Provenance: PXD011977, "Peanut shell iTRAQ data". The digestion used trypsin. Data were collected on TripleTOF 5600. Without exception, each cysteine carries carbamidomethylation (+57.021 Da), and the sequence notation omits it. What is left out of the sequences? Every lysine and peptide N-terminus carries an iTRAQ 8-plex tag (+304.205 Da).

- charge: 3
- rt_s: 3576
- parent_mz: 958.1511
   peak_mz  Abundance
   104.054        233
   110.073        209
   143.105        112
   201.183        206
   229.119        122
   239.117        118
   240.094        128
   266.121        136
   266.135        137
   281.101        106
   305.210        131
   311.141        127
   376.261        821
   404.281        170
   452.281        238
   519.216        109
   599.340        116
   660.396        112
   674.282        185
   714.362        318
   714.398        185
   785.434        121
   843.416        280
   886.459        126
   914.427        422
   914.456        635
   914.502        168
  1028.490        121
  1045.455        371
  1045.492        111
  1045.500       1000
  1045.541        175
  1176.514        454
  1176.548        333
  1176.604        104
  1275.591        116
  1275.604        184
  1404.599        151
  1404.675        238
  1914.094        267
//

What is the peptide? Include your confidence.
1) FFDEAMMVELAQQAAVLHQQMM, probability 99%

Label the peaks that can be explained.
m/z 104.054: M immonium
m/z 110.073: H immonium
m/z 229.119: int(VE)
m/z 281.101: y2
m/z 305.210: cleaved tag
m/z 452.281: b1
m/z 599.340: b2
m/z 674.282: y5
m/z 714.362: b3
m/z 843.416: b4
m/z 886.459: a5
m/z 914.456: b5
m/z 1028.490: y9
m/z 1045.500: b6
m/z 1176.548: b7
m/z 1275.604: b8
m/z 1404.675: b9